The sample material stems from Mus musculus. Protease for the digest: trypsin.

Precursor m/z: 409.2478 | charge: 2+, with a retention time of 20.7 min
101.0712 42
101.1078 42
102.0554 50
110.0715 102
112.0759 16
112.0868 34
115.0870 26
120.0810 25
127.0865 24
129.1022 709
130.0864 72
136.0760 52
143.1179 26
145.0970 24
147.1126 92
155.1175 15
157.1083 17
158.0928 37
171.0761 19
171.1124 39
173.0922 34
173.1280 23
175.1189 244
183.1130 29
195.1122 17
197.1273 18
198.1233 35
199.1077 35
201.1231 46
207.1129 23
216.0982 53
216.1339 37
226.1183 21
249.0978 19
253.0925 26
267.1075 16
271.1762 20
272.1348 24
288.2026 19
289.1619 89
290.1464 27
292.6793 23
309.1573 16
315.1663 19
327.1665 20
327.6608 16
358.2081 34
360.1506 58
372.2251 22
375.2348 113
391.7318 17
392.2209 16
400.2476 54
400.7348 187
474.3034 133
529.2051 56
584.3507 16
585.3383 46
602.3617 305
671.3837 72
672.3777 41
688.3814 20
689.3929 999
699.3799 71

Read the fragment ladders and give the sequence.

Charge 2+ and m/z 409.2478 put the neutral mass of the precursor at 816.481 Da.

y ladder from the C-terminus, baseline water + proton = 19.018:
y1 175.1189: +156.1011 = R
y2 288.2026: +113.0837 = L/I
y3 375.2348: +87.0322 = S
y4 474.3034: +99.0686 = V
y5 602.3617: +128.0583 = Q
y6 689.3929: +87.0312 = S
Beyond the last y ion, up to the whole peptide (MH+): 128.10 = K

The peptide that matches is KSQVSIR, with a calculated mass of 816.482 Da. Caveat: nothing in these steps tells L from I.

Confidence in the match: confident
Fragment ions: 689.3929: y6, 602.3617: y5, 175.1189: y1, 400.7348: p-NH3^2+, 474.3034: y4, 375.2348: y3, 671.3837: y6-H2O, 216.0982: int(SQ), 585.3383: y5-NH3, 201.1231: int(SI), 101.1078: a1, 101.0712: imm Q, 158.0928: y1-NH3, 216.1339: b2, 198.1233: b2-H2O, 199.1077: b2-NH3, 358.2081: y3-NH3, 112.0868: imm R-NH3, 183.1130: int(SI-H2O), 173.1280: int(SI-CO), 292.6793: y5-H2O^2+, 271.1762: y2-NH3, 327.1665: b3-NH3, 315.1663: int(SQV), 288.2026: y2, 157.1083: y1-H2O, 584.3507: y5-H2O